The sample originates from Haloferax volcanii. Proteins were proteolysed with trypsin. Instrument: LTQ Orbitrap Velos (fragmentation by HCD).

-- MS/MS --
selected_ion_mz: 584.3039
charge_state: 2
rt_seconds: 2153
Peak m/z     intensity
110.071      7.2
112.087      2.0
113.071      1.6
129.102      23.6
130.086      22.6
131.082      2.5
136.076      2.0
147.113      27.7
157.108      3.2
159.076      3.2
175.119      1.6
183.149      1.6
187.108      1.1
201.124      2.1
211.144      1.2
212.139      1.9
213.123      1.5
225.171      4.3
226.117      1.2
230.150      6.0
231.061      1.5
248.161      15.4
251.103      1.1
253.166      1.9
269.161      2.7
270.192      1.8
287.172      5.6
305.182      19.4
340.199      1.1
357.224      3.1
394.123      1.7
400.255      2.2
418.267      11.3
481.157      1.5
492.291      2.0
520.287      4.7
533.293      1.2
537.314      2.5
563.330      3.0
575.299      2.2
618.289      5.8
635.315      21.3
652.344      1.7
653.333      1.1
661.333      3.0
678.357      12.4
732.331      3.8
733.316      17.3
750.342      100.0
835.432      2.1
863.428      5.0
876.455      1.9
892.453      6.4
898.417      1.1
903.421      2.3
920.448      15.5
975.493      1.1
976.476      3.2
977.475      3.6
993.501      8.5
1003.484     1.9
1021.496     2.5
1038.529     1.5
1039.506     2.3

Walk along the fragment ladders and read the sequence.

The precursor ion at m/z 584.3039 carries charge 2+, so its neutral mass is 1166.593 Da.

With water plus a proton (19.018) as the starting point, the y ladder from the C-terminus reads:
y1 147.113: +128.095 = K
y2 248.161: +101.048 = T
y3 305.182: +57.021 = G
y4 418.267: +113.085 = L/I
y5 533.293: +115.026 = D
y? 898.417: +365.124 = unidentified residues
MH+ exceeds the last y ion by 269.18, corresponding to a gap, perhaps L/I + R

b ladder, starting at 1.007 for a proton, read from the N-terminus:
b2 270.192: +269.185 = a gap, perhaps L/I + R
b3 357.224: +87.032 = S
b4 520.287: +163.063 = Y
b5 635.315: +115.028 = D
b6 750.342: +115.027 = D
b7 863.428: +113.086 = L/I
b8 920.448: +57.020 = G
b9 1021.496: +101.048 = T
Last b ion to whole peptide (MH+, less water): 128.09 = K

Putting the steps together: (269.185 Da)SYDDLGTK. This is not a full sequence. Mass does not tell L from I, so L stands for either.

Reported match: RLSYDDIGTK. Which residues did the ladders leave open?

RL accounts for the 269.185 gap (calc. 269.185).
Whole peptide: calculated 1166.593 Da, measured 1166.593.

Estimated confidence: 0.99
Annotated peaks: [(112.087, "imm R-NH3"), (129.102, "y1-H2O"), (130.086, "y1-NH3"), (131.082, "internal GT-CO"), (136.076, "imm Y"), (147.113, "y1"), (159.076, "internal GT"), (201.124, "internal LS"), (230.150, "y2-H2O"), (231.061, "internal DD"), (248.161, "y2"), (251.103, "internal SY"), (253.166, "b2-NH3"), (270.192, "b2"), (287.172, "y3-H2O"), (305.182, "y3"), (340.199, "b3-NH3"), (357.224, "b3"), (394.123, "internal YDD"), (400.255, "y4-H2O"), (418.267, "y4"), (481.157, "internal SYDD"), (492.291, "a4"), (520.287, "b4"), (533.293, "y5"), (575.299, "p-H2O²⁺"), (618.289, "b5-NH3"), (635.315, "b5"), (732.331, "b6-H2O"), (733.316, "b6-NH3"), (750.342, "b6"), (835.432, "a7"), (863.428, "b7"), (892.453, "a8"), (898.417, "y8"), (903.421, "b8-NH3"), (920.448, "b8"), (993.501, "a9"), (1003.484, "b9-H2O"), (1021.496, "b9")]